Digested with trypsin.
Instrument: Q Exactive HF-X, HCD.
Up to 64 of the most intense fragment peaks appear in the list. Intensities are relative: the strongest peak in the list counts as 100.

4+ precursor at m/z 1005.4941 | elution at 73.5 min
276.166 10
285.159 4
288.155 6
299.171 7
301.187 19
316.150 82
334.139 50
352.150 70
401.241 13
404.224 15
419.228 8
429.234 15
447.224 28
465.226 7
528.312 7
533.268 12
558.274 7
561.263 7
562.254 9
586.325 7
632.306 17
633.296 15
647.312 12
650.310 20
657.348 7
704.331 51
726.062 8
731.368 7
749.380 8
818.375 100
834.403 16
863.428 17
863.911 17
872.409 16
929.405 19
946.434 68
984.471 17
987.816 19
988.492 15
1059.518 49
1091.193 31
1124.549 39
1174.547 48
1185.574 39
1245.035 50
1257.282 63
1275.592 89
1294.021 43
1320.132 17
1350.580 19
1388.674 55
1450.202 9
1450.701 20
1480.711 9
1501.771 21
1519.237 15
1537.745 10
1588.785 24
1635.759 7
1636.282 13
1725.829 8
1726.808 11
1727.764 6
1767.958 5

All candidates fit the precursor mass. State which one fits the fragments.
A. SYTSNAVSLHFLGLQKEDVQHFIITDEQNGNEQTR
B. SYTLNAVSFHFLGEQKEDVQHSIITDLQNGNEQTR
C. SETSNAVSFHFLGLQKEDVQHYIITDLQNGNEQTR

It is B, SYTLNAVSFHFLGEQKEDVQHSIITDLQNGNEQTR. Match counts for b and y ions: 8 for A, 23 for B and 13 for C.

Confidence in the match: 99%
Annotated peaks: y7 at 818.38, y11 at 1275.59, b3 at 352.15, y8 at 946.43, y12 at 1388.67, y6 at 704.33, b3-H2O at 334.14, y9 at 1059.52, y10 at 1174.55, y31^3 at 1185.57, b4-H2O at 447.22, y14 at 1588.79, y13 at 1501.77, y25^2 M+1 at 1450.70, b6 at 650.31, y8-NH3 at 929.41, y15^2 at 863.43, b6-H2O at 632.31, y23^2 at 1320.13, b6-NH3 at 633.30, y3 at 404.22, y4 at 533.27, y5 at 647.31, y2 at 276.17, y25^2 at 1450.20, b26^2 at 1480.71, b5-NH3 at 562.25, y15 at 1725.83, b7 at 749.38, b7-H2O at 731.37, b4 at 465.23, internal-LNA at 299.17, b5-H2O at 561.26